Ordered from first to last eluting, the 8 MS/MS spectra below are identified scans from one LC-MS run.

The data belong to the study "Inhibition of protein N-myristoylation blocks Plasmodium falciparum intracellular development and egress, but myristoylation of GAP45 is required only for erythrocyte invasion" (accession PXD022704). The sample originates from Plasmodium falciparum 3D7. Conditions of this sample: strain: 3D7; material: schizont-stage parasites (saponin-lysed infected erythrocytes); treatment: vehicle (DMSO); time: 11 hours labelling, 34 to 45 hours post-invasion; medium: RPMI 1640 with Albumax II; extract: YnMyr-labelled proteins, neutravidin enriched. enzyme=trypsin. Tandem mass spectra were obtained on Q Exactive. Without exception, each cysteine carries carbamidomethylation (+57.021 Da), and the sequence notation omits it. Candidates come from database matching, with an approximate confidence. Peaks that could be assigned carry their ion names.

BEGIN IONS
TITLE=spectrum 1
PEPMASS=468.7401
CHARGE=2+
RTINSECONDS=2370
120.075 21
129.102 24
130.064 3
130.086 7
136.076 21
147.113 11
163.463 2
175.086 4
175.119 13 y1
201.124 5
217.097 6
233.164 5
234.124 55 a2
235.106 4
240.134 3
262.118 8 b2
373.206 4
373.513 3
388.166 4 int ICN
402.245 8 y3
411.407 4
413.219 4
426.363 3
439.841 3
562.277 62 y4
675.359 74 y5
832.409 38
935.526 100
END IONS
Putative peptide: NFICNIR (95%)
Modifications: only the fixed ones
Chemical formula: C40H65N13O11S
Matched intensity: 45%
Bonds covered: 4 of 6
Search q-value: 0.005
Species: Plasmodium falciparum

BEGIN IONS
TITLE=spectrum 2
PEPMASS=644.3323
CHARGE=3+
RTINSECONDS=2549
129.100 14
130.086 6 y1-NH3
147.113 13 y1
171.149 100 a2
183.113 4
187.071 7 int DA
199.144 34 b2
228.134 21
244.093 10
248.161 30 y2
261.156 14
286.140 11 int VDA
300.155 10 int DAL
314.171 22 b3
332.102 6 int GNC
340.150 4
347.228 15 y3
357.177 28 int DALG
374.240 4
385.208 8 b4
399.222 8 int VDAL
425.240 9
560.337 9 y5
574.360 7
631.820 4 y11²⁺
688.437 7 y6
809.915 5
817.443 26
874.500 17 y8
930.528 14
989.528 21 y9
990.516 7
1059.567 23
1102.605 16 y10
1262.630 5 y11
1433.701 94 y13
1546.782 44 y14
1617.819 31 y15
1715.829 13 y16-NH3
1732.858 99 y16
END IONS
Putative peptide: VVDALGNCIDGEKNVVTK (99%)
Modifications: only the fixed ones
Chemical formula: C81H139N23O29S
Matched intensity: 80%
Bonds covered: 13 of 17
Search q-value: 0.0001
Species: Plasmodium falciparum

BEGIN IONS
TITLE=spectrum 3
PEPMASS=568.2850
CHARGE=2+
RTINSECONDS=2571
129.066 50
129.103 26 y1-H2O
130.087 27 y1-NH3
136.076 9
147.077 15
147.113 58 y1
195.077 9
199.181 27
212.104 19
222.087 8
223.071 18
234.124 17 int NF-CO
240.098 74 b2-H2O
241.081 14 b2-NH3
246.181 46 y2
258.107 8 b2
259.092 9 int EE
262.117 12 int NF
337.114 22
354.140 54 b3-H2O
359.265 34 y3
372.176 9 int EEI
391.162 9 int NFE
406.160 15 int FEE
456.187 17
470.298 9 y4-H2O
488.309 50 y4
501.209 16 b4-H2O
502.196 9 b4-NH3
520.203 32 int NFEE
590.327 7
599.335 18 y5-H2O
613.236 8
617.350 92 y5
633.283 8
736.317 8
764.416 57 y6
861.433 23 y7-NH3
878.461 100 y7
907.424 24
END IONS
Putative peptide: EQNFEEIVK (99%)
Modifications: none
Chemical formula: C50H78N12O18
Matched intensity: 77%
Bonds covered: 7 of 8
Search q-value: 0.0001
Species: Plasmodium falciparum

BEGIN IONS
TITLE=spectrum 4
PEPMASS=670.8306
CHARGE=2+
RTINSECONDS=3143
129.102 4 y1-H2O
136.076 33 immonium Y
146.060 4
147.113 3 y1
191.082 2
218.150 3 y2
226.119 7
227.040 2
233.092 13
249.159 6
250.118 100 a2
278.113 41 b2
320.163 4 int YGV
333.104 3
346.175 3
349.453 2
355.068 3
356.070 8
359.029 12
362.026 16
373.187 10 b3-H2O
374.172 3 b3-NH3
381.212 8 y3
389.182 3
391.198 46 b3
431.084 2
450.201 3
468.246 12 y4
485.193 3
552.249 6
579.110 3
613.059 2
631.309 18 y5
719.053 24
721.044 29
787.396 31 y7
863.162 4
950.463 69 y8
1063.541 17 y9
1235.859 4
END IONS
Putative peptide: NYIYGVYSYAK (99%)
Modifications: none
Chemical formula: C65H89N13O18
Matched intensity: 71%
Bonds covered: 8 of 10
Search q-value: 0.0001
Species: Plasmodium falciparum

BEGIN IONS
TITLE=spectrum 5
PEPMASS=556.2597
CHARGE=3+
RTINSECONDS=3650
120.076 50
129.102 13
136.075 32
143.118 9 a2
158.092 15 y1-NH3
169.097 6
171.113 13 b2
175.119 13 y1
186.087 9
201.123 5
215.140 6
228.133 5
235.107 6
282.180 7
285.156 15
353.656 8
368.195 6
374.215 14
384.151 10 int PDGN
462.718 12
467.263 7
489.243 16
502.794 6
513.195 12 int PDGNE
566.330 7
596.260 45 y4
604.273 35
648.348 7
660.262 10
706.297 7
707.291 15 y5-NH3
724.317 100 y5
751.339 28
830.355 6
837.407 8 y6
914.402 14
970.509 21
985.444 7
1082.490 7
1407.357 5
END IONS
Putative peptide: VAFPDGNEIQCNFR (90%)
Modifications: only the fixed ones
Chemical formula: C72H107N21O23S
Matched intensity: 39%
Bonds covered: 5 of 13
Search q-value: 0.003
Species: Plasmodium falciparum

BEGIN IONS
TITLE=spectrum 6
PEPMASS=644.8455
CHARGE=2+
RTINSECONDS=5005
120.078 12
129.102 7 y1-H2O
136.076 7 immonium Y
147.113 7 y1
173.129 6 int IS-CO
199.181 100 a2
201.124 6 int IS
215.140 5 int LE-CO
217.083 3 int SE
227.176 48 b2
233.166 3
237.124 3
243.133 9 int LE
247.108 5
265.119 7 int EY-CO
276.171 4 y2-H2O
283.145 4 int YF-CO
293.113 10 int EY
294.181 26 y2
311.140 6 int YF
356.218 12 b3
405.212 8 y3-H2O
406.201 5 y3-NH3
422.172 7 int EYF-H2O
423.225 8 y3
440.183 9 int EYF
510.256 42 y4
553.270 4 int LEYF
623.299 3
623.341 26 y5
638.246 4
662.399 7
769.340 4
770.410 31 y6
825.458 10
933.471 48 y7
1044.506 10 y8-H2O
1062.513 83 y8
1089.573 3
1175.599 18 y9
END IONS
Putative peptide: ILEYFISEFK (99%)
Modifications: none
Chemical formula: C64H93N11O17
Matched intensity: 91%
Bonds covered: 9 of 9
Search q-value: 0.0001
Species: Plasmodium falciparum

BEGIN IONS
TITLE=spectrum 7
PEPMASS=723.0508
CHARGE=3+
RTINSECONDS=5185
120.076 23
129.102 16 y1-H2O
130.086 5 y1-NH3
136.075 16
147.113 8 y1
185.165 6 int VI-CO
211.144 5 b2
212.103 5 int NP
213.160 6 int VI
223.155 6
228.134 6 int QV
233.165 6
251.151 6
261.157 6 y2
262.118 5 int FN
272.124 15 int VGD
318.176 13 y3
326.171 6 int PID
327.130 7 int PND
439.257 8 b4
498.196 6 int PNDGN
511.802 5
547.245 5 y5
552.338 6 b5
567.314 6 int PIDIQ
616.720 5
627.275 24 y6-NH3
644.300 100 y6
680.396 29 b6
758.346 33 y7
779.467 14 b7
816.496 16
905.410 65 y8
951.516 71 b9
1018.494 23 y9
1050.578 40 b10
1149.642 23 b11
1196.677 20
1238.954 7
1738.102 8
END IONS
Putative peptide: IPIDIQVGDVVIFNPNDGNK (98%)
Modifications: none
Chemical formula: C97H155N25O31
Matched intensity: 83%
Bonds covered: 15 of 19
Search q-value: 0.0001
Species: Plasmodium falciparum

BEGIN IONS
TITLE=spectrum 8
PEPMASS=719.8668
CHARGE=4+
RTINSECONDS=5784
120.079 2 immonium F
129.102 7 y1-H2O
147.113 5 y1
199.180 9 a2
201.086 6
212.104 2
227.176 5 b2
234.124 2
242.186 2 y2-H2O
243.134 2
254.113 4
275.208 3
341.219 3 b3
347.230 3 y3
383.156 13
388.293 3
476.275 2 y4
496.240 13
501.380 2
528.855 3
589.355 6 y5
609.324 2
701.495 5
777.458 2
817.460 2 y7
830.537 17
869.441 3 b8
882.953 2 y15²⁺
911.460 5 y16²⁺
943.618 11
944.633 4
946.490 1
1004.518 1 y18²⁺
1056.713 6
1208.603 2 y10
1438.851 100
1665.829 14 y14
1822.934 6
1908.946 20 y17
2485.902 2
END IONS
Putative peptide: LLNPNSTEVSGVDDVKDFEEVIESLK (99%)
Modifications: none
Chemical formula: C125H202N30O47
Matched intensity: 31%
Bonds covered: 13 of 25
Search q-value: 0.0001
Species: Plasmodium falciparum